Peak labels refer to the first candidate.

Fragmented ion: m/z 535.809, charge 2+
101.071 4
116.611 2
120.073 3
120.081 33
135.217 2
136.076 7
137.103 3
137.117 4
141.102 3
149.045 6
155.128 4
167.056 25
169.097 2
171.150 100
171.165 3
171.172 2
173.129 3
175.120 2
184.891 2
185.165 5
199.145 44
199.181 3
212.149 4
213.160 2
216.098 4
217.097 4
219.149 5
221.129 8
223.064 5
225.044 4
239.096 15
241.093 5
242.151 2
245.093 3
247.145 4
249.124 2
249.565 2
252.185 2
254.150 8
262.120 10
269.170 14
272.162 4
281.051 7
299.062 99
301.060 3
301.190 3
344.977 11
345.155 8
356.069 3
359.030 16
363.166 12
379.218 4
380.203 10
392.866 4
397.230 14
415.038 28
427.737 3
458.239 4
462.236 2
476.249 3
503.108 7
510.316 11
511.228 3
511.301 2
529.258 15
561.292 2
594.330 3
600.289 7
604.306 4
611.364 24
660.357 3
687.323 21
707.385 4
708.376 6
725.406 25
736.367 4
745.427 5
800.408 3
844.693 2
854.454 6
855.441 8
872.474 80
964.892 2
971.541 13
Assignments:
* 155.128 = y1 +K(+8)
* 212.149 = y2 +G
* 269.170 = y3 +G
* 397.230 = y4 +Q
* 510.316 = y5 +L
* 611.364 = y6 +T
* 725.406 = y7 +N
* 872.474 = y8 +F
* 971.541 = y9 +V
* 199.145 = b2 +VV
* 137.117 = y1-H2O
* 379.218 = y4-H2O
* 380.203 = y4-NH3
* 247.145 = y5-NH3++
* 594.330 = y6-NH3
* 708.376 = y7-NH3
* 855.441 = y8-NH3
* 427.737 = y8-H2O++
* 171.150 = a2
* 216.098 = int(NT)
* 242.151 = int(LQ)
* 262.120 = int(FN)
* 345.155 = int(FNT-H2O)
* 363.166 = int(FNT)
* 462.236 = int(VFNT)
* 476.249 = int(FNTL)
* 101.071 = immonium Q
* 120.081 = immonium F
Assignment: VVFNTLQGGK(+8) 99%
Modifications: a heavy SILAC label on K10
Chemical formula: C42[13C]6H79N11[15N]2O14
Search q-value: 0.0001
Protein match: Galectin-4 (LGALS4, P56470)
Residues: 74-83
Protein's organism: Homo sapiens
Neutral mass: 1069.603 Da

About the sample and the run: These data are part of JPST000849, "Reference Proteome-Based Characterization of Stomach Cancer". The sample was prepared from Homo sapiens. Quantitative proteomic characterization of stomach (gastric) cancer cell lines using a SILAC-labelled reference proteome as an internal standard. Several gastric cancer cell lines (SNU-1, SNU-5, SNU-16, MKN-45, MKN-74) were analysed with replicates and peptide fractionation. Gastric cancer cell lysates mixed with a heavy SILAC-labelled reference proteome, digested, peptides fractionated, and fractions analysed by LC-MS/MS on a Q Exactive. Sample details: strain: MKN-74; material: cells; health: stomach cancer; fraction: fraction 7. Digested with trypsin. Measured on Q Exactive (HCD).